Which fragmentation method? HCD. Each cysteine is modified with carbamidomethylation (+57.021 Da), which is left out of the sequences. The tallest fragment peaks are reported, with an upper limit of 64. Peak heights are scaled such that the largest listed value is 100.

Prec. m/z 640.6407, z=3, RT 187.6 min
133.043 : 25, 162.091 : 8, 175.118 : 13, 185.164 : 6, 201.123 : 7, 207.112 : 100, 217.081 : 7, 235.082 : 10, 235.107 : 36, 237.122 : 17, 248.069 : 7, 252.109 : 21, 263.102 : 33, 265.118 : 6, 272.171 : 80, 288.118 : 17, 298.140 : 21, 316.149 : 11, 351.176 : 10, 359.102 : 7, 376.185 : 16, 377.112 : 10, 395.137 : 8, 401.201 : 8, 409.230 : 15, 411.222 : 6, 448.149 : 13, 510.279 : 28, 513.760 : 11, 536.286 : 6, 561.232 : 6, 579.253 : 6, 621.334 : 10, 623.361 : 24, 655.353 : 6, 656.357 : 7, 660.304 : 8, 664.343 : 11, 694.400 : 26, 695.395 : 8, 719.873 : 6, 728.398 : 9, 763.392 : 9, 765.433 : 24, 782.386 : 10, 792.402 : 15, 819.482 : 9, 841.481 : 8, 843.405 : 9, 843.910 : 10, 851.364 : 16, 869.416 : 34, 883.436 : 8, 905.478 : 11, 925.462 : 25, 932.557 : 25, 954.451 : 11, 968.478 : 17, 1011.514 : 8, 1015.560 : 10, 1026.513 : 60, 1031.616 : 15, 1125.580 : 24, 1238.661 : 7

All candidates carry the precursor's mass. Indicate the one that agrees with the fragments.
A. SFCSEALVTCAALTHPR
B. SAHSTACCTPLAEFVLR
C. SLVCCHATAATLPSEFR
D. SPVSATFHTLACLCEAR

Option A.

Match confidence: firm
Fragment annotation: y1 at 175.118, y2 at 272.171, y3 at 409.230, y4 at 510.279, y5 at 623.361, y6 at 694.400, y7 at 765.433, y8 at 925.462, y9 at 1026.513, y9^2 at 513.760, y10 at 1125.580, y11 at 1238.661, y12^2 at 655.353, y13^2 at 719.873, y14^2 at 763.392, y15^2 at 843.405, b2 at 235.107, b3 at 395.137, a2 at 207.112, int. VT at 201.123, int. SE at 217.081, int. CS at 248.069, int. SEA at 288.118, int. CSE-18 at 359.102, int. CSE at 377.112, int. SEAL at 401.201, int. CSEA at 448.149, imm. C(cam) at 133.043, y15^2 M+1 at 843.910